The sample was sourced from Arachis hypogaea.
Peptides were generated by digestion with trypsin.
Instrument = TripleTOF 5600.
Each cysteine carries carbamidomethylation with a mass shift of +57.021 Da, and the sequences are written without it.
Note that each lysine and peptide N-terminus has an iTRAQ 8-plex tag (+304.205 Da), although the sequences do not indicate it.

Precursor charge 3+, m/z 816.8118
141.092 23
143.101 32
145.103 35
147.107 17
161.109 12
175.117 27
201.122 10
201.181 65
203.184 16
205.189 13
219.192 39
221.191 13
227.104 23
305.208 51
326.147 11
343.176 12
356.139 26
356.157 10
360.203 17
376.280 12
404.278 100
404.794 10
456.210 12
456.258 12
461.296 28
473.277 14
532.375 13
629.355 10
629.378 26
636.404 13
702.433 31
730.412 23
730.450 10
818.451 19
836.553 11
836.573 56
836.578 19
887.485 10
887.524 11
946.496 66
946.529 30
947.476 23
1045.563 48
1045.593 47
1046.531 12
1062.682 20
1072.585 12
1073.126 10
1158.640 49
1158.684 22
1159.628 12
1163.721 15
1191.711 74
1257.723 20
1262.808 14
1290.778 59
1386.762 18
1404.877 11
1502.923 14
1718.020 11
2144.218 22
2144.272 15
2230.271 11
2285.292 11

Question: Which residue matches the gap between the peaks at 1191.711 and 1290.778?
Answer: Difference 99.067, in line with valine (V) (residue mass 99.068).

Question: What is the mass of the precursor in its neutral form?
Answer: M = (m/z − 1.00728) × 3 = 2447.414 Da.

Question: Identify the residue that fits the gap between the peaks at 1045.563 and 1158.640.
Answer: Peak-to-peak difference 113.077; matches leucine or isoleucine (L/I), residue mass 113.084.

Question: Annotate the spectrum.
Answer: 175.117 y1 +R, 360.203 y3 +GQ, 473.277 y4 +I, 629.378 y6 +GV, 730.412 y7 +T, 946.496 y9 +ES, 1045.563 y10 +V, 1158.640 y11 +L, 1257.723 y12 +V, 629.355 y12++, 1386.762 y13 +E, 404.278 b1 +V, 836.578 b2 +K, 1062.682 b4 +PE, 1191.711 b5 +E, 1290.778 b6 +V, 702.433 b7++ +L, 1502.923 b8 +V, 343.176 y3-NH3, 456.258 y4-NH3, 376.280 a1, 1163.721 a5, 305.208 tag ion

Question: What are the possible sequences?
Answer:
  VKPEEVLVESTGVIGQR (0.99)

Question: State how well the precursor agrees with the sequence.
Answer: With a calculated m/z of 816.8142, the error comes to -3.0 ppm.

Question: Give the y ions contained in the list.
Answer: y1, y3, y4, y6, y7, y9, y10, y11, y12 and y13.

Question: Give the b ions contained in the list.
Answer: b1, b2, b4, b5, b6, b7 and b8.

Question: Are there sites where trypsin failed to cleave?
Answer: No site was missed.